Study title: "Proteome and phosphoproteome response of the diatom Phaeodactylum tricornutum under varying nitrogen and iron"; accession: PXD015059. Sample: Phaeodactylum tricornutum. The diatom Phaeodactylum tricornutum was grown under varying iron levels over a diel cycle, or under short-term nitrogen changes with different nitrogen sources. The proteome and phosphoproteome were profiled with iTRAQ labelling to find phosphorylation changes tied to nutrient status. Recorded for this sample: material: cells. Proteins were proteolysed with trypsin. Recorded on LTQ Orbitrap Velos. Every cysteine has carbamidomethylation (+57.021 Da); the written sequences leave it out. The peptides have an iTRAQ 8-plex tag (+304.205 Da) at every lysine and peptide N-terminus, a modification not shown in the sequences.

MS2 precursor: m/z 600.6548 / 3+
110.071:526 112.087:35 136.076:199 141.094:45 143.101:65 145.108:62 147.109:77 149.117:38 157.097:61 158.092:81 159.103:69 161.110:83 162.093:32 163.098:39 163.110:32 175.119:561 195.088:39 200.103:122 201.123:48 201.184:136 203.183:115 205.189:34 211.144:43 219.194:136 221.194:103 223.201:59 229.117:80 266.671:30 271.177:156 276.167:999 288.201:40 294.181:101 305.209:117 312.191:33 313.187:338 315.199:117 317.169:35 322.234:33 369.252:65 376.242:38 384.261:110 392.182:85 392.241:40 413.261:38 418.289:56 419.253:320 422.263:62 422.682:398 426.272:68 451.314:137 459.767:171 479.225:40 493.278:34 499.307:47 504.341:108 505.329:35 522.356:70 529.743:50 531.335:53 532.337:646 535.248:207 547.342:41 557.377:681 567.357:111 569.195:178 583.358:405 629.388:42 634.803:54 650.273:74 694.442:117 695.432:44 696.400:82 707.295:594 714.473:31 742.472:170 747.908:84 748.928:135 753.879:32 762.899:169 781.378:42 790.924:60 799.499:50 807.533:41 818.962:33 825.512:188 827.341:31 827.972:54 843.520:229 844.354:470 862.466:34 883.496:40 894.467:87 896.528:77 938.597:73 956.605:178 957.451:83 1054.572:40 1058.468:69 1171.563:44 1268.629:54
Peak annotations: y1 +R at 175.119 | y2 +T at 276.167 | y5 +GSN[Deamidated] at 535.248 | y6 +D at 650.273 | y7 +G at 707.295 | y8 +H at 844.354 | y8++ at 422.682 | y9 +I at 957.451 | y9++ at 479.225 | y10 +T at 1058.468 | y10++ at 529.743 | y11 +L at 1171.563 | y12 +P at 1268.629 | y12++ at 634.803 | b1 +N at 419.253 | b2 +L at 532.337 | b3 +P at 629.388 | b4 +L at 742.472 | b5 +T at 843.520 | b6 +I at 956.605 | b7++ +H at 547.342 | b12++ at 762.899 | y1-NH3 at 158.092 | y8-NH3 at 827.341 | b5-H2O at 825.512 | b6-H2O at 938.597 | a2 at 504.341 | int(HG) at 195.088 | int(LP) at 211.144 | int(PLT-H2O) at 294.181 | int(PLT) at 312.191 | imm. H at 110.071 | imm. R-NH3 at 112.087
Candidate: NLPLTIHGDGSN[Deamidated]TR [0.99]
PTMs: deamidation on N12
Molecular formula: C69[13C]7H126N23[15N]O26
Theoretical neutral mass: 1798.9480 Da
Precursor mass error: -3.0 ppm
Bond coverage: 11 of 13
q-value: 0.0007
Protein's organism: Phaeodactylum tricornutum
Observed mass: 1798.943 Da
Order taken from the database: G10-N12